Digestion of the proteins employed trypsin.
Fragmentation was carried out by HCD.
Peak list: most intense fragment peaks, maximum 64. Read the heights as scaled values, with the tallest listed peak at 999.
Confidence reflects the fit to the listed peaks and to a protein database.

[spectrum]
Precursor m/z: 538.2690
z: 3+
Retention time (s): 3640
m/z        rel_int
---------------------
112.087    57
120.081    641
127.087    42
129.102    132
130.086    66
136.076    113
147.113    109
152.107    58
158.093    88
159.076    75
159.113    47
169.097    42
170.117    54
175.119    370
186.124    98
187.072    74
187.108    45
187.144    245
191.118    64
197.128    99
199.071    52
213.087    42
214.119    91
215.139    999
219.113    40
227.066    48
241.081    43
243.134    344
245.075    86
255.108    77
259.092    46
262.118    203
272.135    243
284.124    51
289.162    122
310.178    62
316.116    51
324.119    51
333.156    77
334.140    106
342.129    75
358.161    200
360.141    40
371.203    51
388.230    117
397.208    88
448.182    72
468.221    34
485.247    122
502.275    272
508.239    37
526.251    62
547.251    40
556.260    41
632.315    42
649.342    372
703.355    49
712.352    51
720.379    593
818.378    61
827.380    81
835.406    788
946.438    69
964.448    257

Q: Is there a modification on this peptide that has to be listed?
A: None to report.

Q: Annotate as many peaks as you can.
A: y1 at 147.113, y2 at 310.178, y3 at 397.208, y4 at 526.251, y6 at 712.352, y7 at 827.380, b2 at 215.139, y1-H2O at 129.102, y1-NH3 at 130.086, y4-H2O at 508.239, b2-H2O at 197.128, b5-H2O at 556.260, a2 at 187.144, internal EET-H2O at 342.129, internal EET at 360.141, imm Y at 136.076

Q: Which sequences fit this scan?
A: TIEETLVDSVESYK (prob. 99%)

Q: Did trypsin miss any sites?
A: Missed cleavages: none.

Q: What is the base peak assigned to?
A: m/z 215.139 = b2; the first 2 residues (TI), charge 1+.